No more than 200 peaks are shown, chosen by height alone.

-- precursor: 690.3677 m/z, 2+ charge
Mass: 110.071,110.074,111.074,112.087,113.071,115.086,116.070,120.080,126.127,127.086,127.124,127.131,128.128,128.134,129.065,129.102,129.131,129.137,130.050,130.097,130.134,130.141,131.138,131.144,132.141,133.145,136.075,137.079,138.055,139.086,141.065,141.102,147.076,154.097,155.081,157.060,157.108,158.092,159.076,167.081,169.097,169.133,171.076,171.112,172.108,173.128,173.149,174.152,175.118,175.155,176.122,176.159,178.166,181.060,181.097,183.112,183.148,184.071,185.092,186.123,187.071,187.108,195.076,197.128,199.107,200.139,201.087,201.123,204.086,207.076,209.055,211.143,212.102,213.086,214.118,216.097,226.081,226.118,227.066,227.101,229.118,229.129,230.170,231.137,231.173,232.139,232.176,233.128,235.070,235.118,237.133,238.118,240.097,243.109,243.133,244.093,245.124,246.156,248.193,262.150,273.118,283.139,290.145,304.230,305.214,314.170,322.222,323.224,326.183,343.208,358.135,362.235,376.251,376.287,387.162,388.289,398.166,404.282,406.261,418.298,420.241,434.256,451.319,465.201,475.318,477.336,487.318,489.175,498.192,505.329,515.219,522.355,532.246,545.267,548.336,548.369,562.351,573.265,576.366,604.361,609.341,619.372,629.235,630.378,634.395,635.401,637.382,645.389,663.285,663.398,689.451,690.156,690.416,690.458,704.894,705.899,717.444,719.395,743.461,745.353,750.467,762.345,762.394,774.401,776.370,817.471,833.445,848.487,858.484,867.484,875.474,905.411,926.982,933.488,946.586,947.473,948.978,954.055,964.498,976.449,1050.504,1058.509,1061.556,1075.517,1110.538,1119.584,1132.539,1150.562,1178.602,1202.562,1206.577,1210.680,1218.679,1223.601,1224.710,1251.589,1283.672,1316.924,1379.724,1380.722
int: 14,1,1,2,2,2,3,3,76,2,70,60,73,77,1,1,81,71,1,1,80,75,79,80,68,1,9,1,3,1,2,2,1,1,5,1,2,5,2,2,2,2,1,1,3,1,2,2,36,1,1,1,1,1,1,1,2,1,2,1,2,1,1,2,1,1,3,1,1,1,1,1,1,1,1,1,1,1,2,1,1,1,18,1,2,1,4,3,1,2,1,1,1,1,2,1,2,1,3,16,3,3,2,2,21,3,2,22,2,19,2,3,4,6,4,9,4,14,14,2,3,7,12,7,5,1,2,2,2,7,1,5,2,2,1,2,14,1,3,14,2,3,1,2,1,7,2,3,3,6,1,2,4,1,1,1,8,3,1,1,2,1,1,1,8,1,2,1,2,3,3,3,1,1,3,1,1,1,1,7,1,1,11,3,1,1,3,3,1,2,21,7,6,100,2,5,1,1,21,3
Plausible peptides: {"[+304.2071]-VAEIMQNDR": "near certain, 99%"}
Mods: a TMTpro tag on the N-terminus
Molecular formula: C51[13C]7H99N15[15N]2O19S
Theoretical neutral mass: 1378.7199 Da
Error: +0.7 ppm
Explained intensity: 65%
Cleavages seen: 7 of 8
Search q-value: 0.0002
Protein match: Protein phosphatase 1L (Ppm1l, Q8BHN0)
Location: 63-71
Observed mass: 1378.721 Da
Order taken from the database: Q6-N7
Ions assigned: 112.09: imm(R-NH3) | 126.13: reporter | 127.12: reporter | 127.13: reporter | 128.13: reporter | 128.13: reporter | 129.13: reporter | 129.14: reporter | 130.13: reporter | 130.14: reporter | 131.14: reporter | 131.14: reporter | 132.14: reporter | 133.15: reporter | 157.11: y1-H2O+ | 158.09: y1-NH3+ | 175.12: y1+ | 176.12: y1+ isotope | 273.12: y2-NH3+ | 290.15: y2+ | 305.21: intact tag | 376.29: a1+ | 387.16: y3-NH3+ | 404.28: b1+ | 475.32: b2+ | 515.22: y4-NH3+ | 532.25: y4+ | 576.37: a3+ | 604.36: b3+ | 663.29: y5+ | 689.45: a4+ | 717.44: b4+ | 776.37: y6+ | 848.49: b5+ | 905.41: y7+ | 976.45: y8+ | 1379.72: precursor+ | 1380.72: precursor+ isotope

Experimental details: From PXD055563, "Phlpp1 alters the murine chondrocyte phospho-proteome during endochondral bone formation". The sample comes from Mus musculus. Sample conditions: material: chondrocytes; extract: total protein (unenriched); fraction: 11. Enzyme used for proteolysis: trypsin. Acquired on Orbitrap Fusion Lumos.